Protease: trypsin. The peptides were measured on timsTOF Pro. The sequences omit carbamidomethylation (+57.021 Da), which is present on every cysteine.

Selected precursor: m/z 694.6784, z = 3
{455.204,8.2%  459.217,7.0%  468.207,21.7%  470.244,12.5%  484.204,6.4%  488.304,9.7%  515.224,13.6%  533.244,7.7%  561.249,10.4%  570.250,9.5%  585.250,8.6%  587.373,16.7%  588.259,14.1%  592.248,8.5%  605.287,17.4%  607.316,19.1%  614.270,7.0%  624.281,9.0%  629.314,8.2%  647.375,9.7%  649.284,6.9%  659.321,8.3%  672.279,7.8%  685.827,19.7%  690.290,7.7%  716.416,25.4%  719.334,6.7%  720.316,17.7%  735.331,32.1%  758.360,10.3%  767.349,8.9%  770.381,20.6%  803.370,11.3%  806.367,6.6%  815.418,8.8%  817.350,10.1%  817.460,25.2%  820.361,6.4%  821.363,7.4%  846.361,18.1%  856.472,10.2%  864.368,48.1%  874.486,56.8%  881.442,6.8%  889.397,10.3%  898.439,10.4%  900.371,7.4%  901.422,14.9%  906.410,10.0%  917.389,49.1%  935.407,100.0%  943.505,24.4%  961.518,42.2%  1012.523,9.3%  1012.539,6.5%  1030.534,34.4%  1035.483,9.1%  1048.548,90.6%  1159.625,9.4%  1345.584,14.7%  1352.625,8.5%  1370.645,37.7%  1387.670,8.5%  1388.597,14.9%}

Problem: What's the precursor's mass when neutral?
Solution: Computed: 2081.013 Da. Method: (m/z − 1.00728) × 3.

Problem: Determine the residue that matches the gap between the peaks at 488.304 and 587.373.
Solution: With a residue mass of 99.068, valine (V) matches the gap of 99.069.

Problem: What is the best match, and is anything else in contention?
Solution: NTDKEFEAVSSGTEVELVK
Certainty: confident
Other possibilities: -

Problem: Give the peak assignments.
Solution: b4 at 459.217, b8^2 at 468.207, y4 at 488.304, b10^2 at 561.249, b5-H2O at 570.250, y5 at 587.373, b5 at 588.259, b12-H2O^2 at 624.281, y6 at 716.416, b6 at 735.331, y7 at 817.460, b7-H2O at 846.361, y8-H2O at 856.472, b7 at 864.368, y8 at 874.486, b8-H2O at 917.389, b8 at 935.407, y9-H2O at 943.505, y9 at 961.518, y10-H2O at 1030.534, y10 at 1048.548

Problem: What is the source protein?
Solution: Complement component 5 (c5, A0A8C9XJE4, Sander lucioperca), residues 1599 to 1617.